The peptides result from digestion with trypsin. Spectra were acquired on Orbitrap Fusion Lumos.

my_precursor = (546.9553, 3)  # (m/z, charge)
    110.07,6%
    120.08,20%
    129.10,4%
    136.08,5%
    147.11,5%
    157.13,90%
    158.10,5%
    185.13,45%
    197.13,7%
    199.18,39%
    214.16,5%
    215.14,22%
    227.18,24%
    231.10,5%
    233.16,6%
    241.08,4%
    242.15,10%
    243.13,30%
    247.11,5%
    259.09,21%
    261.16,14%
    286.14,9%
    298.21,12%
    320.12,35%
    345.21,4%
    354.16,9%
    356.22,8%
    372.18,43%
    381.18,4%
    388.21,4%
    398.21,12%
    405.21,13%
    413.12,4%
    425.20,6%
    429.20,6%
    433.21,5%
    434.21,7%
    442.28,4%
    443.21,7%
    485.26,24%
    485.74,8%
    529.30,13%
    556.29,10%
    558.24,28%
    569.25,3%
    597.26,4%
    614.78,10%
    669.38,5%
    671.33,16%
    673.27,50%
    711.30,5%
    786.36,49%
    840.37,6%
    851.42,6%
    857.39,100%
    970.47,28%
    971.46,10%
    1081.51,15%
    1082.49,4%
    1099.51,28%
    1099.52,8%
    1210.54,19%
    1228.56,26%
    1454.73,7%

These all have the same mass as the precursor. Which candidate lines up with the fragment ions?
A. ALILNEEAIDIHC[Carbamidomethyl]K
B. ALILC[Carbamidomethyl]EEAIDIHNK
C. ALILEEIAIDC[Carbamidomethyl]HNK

C

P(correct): 99%
Labelled peaks: 110.07: immonium H, 129.10: y(1)-H2O, 147.11: y(1), 157.13: a(2), 185.13: b(2), 199.18: internal LI-CO, 215.14: internal LE-CO, 227.18: internal LI, 231.10: internal EE-CO, 241.08: internal EE-H2O, 243.13: internal LE, 259.09: internal EE, 261.16: y(2), 298.21: b(3), 354.16: internal LEE-H2O, 356.22: internal ILE, 372.18: internal LEE, 398.21: y(3), 413.12: internal DC[Carbamidomethyl]H, 429.20: y(7)++, 443.21: internal EEIA, 485.26: internal ILEE, 485.74: y(8)++, 558.24: y(4), 614.78: y(10)++, 669.38: b(6), 671.33: y(11)++, 673.27: y(5), 786.36: y(6), 840.37: y(7)-NH3, 857.39: y(7), 970.47: y(8), 1081.51: y(9)-H2O, 1082.49: y(9)-NH3, 1099.52: y(9), 1210.54: y(10)-H2O, 1228.56: y(10), 1454.73: y(12)